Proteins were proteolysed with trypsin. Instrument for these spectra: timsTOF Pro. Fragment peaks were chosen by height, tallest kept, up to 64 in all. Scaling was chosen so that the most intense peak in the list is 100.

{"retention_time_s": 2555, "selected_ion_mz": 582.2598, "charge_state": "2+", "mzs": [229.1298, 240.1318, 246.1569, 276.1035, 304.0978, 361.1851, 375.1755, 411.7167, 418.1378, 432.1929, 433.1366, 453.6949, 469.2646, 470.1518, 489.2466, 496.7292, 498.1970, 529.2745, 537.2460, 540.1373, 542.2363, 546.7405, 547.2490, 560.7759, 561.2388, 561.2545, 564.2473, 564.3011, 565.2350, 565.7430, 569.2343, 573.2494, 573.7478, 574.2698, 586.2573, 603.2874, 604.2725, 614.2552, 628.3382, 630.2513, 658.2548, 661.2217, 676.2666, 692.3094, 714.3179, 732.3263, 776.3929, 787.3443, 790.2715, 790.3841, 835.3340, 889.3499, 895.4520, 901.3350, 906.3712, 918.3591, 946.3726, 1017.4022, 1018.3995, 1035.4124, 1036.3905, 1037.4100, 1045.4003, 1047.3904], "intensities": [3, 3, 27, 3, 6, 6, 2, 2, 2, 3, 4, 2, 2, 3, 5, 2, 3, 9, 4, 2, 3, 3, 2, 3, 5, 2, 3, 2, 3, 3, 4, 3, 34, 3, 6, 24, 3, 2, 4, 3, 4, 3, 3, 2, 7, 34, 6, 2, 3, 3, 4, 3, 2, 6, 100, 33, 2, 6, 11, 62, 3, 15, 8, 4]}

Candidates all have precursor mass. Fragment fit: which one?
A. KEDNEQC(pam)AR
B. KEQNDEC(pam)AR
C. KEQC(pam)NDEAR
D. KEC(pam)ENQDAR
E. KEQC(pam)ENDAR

D fits best. b and y ions matched: 5 for A, 5 for B, 6 for C, 11 for D and 7 for E.

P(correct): 99%
Assignments: [(229.1298, "y2-NH3"), (240.1318, "b2-H2O"), (246.1569, "y2"), (276.1035, "int(EC(pam)-CO)"), (304.0978, "int(EC(pam))"), (361.1851, "y3"), (418.1378, "int(C(pam)EN)"), (432.1929, "b3"), (453.6949, "y7^2"), (489.2466, "y4"), (561.2388, "b4"), (573.2494, "p-H2O^2"), (573.7478, "p-NH3^2"), (586.2573, "y5-NH3"), (603.2874, "y5"), (658.2548, "b5-NH3"), (714.3179, "y6-H2O"), (732.3263, "y6"), (889.3499, "y7-NH3"), (901.3350, "b7-NH3"), (906.3712, "y7"), (918.3591, "b7"), (1017.4022, "y8-H2O"), (1018.3995, "y8-NH3"), (1035.4124, "y8")]